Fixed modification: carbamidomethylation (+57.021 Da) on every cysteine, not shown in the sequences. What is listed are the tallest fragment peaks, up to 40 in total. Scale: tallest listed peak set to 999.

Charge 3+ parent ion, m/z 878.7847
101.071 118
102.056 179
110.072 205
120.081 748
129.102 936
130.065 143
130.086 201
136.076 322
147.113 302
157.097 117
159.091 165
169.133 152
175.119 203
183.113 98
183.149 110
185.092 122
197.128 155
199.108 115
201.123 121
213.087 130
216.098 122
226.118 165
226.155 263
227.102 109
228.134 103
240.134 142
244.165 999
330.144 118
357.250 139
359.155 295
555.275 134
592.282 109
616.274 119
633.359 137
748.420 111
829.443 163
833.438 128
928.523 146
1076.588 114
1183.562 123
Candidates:
1. KDDPVTNLN(+0.98)NAFEVAEKYLDIPK [unlikely, 35%]
2. KDDPVTN(+0.98)LNNAFEVAEKYLDIPK [unlikely, 30%]
3. KDDPVTNLNN(+0.98)AFEVAEKYLDIPK [unlikely, 20%]
Species: Homo sapiens; Observed mass: 2633.332 Da
Annotated peaks (first sequence): 102.06 E immonium, 120.08 F immonium, 129.10 y1-H2O, 130.09 y1-NH3, 136.08 Y immonium, 147.11 y1, 169.13 internal-PV-CO, 183.11 internal-VT-H2O, 185.09 internal-DP-CO, 197.13 internal-PV, 201.12 internal-VT, 213.09 internal-DP, 216.10 internal-TN, 226.12 b2-H2O, 226.16 y2-H2O, 227.10 b2-NH3, 228.13 internal-NL, 244.17 y2, 357.25 y3, 359.16 b3, 555.28 b5, 592.28 b11(2+), 748.42 y6, 1076.59 y9, 1183.56 b11

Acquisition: Sample species: Homo sapiens. Experimental condition: material: peripheral blood mononuclear cells; treatment: inflammatory stimulation plus dexamethasone; extract: nuclear proteins; method: Q Exactive LC-MS/MS. The sample was digested using trypsin. Tandem mass spectra were obtained by HCD.